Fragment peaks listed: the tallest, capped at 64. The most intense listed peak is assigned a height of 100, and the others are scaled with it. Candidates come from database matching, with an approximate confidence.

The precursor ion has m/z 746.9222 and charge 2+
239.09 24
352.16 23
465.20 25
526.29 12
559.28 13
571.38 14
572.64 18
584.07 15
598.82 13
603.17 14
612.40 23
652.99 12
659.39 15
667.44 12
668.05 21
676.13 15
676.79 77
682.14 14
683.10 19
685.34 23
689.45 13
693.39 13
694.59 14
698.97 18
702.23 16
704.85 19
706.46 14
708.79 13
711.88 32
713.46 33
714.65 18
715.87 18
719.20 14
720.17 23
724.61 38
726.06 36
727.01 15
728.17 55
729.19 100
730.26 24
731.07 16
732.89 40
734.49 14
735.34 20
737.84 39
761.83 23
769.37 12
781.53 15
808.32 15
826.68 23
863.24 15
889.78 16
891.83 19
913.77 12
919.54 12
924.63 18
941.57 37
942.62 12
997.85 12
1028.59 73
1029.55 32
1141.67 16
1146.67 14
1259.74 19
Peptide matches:
- [Formyl]-IPLLSDLTHQISK - more likely than not
Explained peaks:
676.79 → y12++
1028.59 → y9+
737.84 → p-H2O++
941.57 → y8+
713.46 → y6+
1029.55 → y9+ isotope
239.09 → b2+
352.16 → b3+
612.40 → y5+
1259.74 → b11+
714.65 → y6+ isotope
1141.67 → y10+
571.38 → y10++
1146.67 → b10+
667.44 → b6+
942.62 → y8+ isotope

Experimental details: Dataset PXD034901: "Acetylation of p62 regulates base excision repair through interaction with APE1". The sample derives from Homo sapiens. Digestion of the proteins employed trypsin. For these measurements the instrument was LTQ Orbitrap Elite and fragmentation was done by CID. Fragment m/z values are accurate only to about 0.5.